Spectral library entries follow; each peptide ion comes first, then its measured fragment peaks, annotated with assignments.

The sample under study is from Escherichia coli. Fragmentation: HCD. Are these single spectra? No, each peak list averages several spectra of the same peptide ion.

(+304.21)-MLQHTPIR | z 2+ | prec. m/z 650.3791
```text
101.072 [4%] <imm Q>
101.089 [5%]
104.054 [7%] <imm M>
110.072 [45%] <imm H>
110.618 [4%]
129.103 [4%]
136.077 [4%]
139.088 [20%]
141.094 [14%]
141.104 [21%]
143.101 [32%]
143.111 [11%]
145.102 [38%]
145.111 [18%]
147.109 [32%]
149.118 [21%]
157.099 [10%]
159.105 [8%]
161.112 [12%]
162.096 [5%]
163.099 [14%]
163.113 [20%]
165.119 [15%]
166.103 [19%]
175.120 [40%] <y1>
183.151 [8%]
187.128 [7%]
188.112 [8%]
188.152 [5%]
192.078 [5%]
201.185 [100%]
203.185 [26%]
205.192 [30%]
209.105 [8%]
211.146 [6%]
219.195 [73%]
221.196 [17%]
223.203 [19%]
226.120 [7%]
233.133 [6%]
239.116 [6%]
271.179 [4%] <y2-NH3>
304.229 [6%]
305.212 [38%] <tag ion>
323.222 [12%]
368.232 [16%] <y3-NH3>
369.263 [8%]
376.248 [5%]
385.259 [18%] <y3>
388.287 [6%]
392.245 [6%]
404.284 [10%]
408.258 [6%] <a1>
418.297 [11%]
419.255 [22%]
432.235 [12%]
435.253 [6%]
436.253 [38%] <b1>
451.319 [34%]
455.740 [8%]
476.310 [19%]
486.308 [10%] <y4>
519.311 [11%]
522.354 [6%]
549.338 [13%] <b2>
611.299 [4%]
623.366 [12%] <y5>
628.370 [6%]
632.403 [10%]
633.394 [16%]
634.390 [5%]
641.381 [8%] <prec-H2O^2>
677.400 [14%] <b3>
748.420 [5%]
751.429 [13%] <y6>
773.410 [9%]
786.466 [4%] <a4>
814.460 [7%] <b4>
864.513 [28%] <y7>
871.485 [4%]
874.494 [6%]
897.492 [5%] <b5-H2O>
915.501 [6%] <b5>
951.529 [7%]
978.534 [5%]
993.595 [13%]
994.600 [15%]
995.556 [63%]
1079.581 [5%]
1080.610 [6%]
1081.576 [10%]
1082.566 [6%]
1090.562 [7%]
1137.651 [5%]
1139.649 [5%]
1151.652 [9%]
1153.655 [11%]
1155.664 [14%]
1157.664 [15%]
1159.671 [8%]
```
Match confidence: confident, 99%

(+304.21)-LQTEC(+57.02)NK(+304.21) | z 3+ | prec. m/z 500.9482
```text
101.072 [43%] <imm Q>
101.089 [3%]
102.056 [40%] <imm E>
110.072 [16%]
129.067 [13%]
129.103 [6%]
130.051 [5%]
130.087 [3%]
133.044 [39%] <imm C(cam)>
139.088 [22%]
140.072 [5%]
141.094 [16%]
141.104 [13%]
143.101 [29%]
145.101 [24%]
145.111 [17%]
147.110 [25%]
149.117 [18%]
150.056 [3%]
153.109 [42%]
156.078 [5%]
157.099 [8%]
158.082 [6%]
159.105 [7%]
160.089 [8%]
161.112 [11%]
162.096 [7%]
163.099 [20%]
163.112 [13%]
165.118 [12%]
166.103 [30%]
167.082 [9%]
169.098 [7%]
170.046 [4%]
175.120 [8%]
181.062 [3%]
184.073 [2%]
185.094 [7%]
187.128 [4%]
188.111 [5%]
188.152 [3%]
194.094 [4%]
195.078 [8%]
201.184 [55%]
203.104 [9%]
203.185 [18%]
205.192 [19%]
209.651 [5%]
212.104 [13%]
213.089 [9%]
215.123 [3%]
219.195 [44%]
221.196 [13%]
223.202 [15%]
230.061 [7%]
230.116 [2%]
231.099 [7%]
233.134 [2%]
240.136 [9%]
242.152 [2%]
244.077 [4%]
258.055 [3%]
272.072 [3%]
273.681 [4%]
275.083 [5%]
304.232 [9%]
305.211 [50%] <tag ion>
315.201 [9%]
323.222 [11%]
325.190 [3%]
330.151 [6%]
341.150 [2%]
354.689 [3%] <y3-NH3^2>
357.214 [3%]
365.726 [4%]
376.250 [4%]
379.723 [3%]
388.287 [6%]
390.302 [12%] <a1>
399.173 [2%]
417.298 [5%]
418.296 [100%] <b1>
435.324 [7%]
451.318 [39%] <y1>
461.305 [5%]
518.360 [6%] <a2>
545.355 [2%]
546.356 [43%] <b2>
548.338 [7%] <y2-NH3>
565.362 [25%] <y2>
603.380 [4%]
629.393 [18%] <b3-H2O>
647.406 [11%] <b3>
690.450 [3%]
708.371 [4%] <y3-NH3>
725.394 [21%] <y3>
732.427 [3%]
758.437 [2%] <b4-H2O>
776.446 [10%] <b4>
854.438 [3%] <y4>
```
Match confidence: confident, 99%